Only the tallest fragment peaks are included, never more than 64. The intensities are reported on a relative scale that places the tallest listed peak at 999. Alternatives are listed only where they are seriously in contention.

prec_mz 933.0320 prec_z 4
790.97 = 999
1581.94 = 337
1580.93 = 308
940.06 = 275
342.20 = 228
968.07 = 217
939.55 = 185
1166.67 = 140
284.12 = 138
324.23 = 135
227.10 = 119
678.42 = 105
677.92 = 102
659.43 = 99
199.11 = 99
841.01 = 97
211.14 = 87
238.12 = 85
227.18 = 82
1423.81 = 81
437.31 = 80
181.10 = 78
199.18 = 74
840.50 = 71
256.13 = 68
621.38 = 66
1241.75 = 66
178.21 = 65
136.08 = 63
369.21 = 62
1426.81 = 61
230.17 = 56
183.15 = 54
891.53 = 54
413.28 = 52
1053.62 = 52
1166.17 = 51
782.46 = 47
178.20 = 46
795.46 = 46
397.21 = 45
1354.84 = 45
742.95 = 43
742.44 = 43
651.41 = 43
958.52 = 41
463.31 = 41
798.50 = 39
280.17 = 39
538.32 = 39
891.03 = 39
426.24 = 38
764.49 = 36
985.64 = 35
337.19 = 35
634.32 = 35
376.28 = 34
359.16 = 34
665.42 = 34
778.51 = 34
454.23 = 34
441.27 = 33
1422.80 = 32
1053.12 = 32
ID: LLDVPILLTEQYPEGLGPTVPELGAQGIRPVSK(tmt)
Confidence: 99%
Modified residues: a TMT 6/10/11-plex tag on K33 | Theoretical neutral mass: 3728.0967 Da | Explained intensity: 88% | Cleavages seen: 20 of 32 | From protein: Isochorismatase domain-containing protein 2A (Isoc2a, P85094) | Location: 50-82 | Precursor neutral mass: 3728.099 Da
Assigned peaks:
790.97 = 999 "y13 2+"
1581.94 = 337 "y13 iso1"
1580.93 = 308 "y13"
940.06 = 275 "y16 2+ iso1"
342.20 = 228 "b3"
968.07 = 217 "y17 2+"
939.55 = 185 "y16 2+"
1166.67 = 140 "unknown"
284.12 = 138 "internal-PEG"
324.23 = 135 "internal-PIL"
227.10 = 119 "internal-PE"
678.42 = 105 "y11 2+ iso1"
677.92 = 102 "y11 2+"
659.43 = 99 "y4"
199.11 = 99 "internal-PT"
841.01 = 97 "y14 2+ iso1"
211.14 = 87 "internal-PI"
238.12 = 85 "internal-GPT-H2O"
227.18 = 82 "b2"
1423.81 = 81 "unknown"
437.31 = 80 "internal-PILL"
181.10 = 78 "internal-PT-H2O"
199.18 = 74 "a2"
840.50 = 71 "y14 2+"
256.13 = 68 "internal-GPT"
621.38 = 66 "y10 2+"
1241.75 = 66 "y10"
178.21 = 65 "unknown"
136.08 = 63 "imm(Y)"
369.21 = 62 "internal-LGPT"
1426.81 = 61 "unknown"
230.17 = 56 "whole tag"
183.15 = 54 "internal-PI-CO"
891.53 = 54 "y15 2+ iso1"
413.28 = 52 "a4"
1053.62 = 52 "y19 2+ iso1"
1166.17 = 51 "y21 2+"
782.46 = 47 "y13-NH3 2+"
178.20 = 46 "unknown"
795.46 = 46 "unknown"
397.21 = 45 "internal-PEGL"
1354.84 = 45 "y11"
742.95 = 43 "y12 2+ iso1"
742.44 = 43 "y12 2+"
651.41 = 43 "b6"
958.52 = 41 "unknown"
463.31 = 41 "y2"
798.50 = 39 "y5-NH3"
280.17 = 39 "unknown"
538.32 = 39 "b5"
891.03 = 39 "y15 2+"
426.24 = 38 "unknown"
764.49 = 36 "b7"
985.64 = 35 "y7"
337.19 = 35 "unknown"
634.32 = 35 "unknown"
376.28 = 34 "y1"
359.16 = 34 "internal-TEQ"
665.42 = 34 "unknown"
778.51 = 34 "unknown"
454.23 = 34 "internal-PEGLG"
441.27 = 33 "b4"
1422.80 = 32 "unknown"
1053.12 = 32 "y19 2+"

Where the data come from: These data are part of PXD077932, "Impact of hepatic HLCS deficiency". Sample from Mus musculus. Experimental condition: run type: fraction series; material: liver; genotype: Hlcs floxed; time: 24 h fasted; tmt mix: eGFP-injected control and iCre-injected Hlcs liver knockout; fraction: 8. Proteolytic enzyme: trypsin. Acquisition details: instrument Orbitrap Fusion Lumos, fragmentation HCD.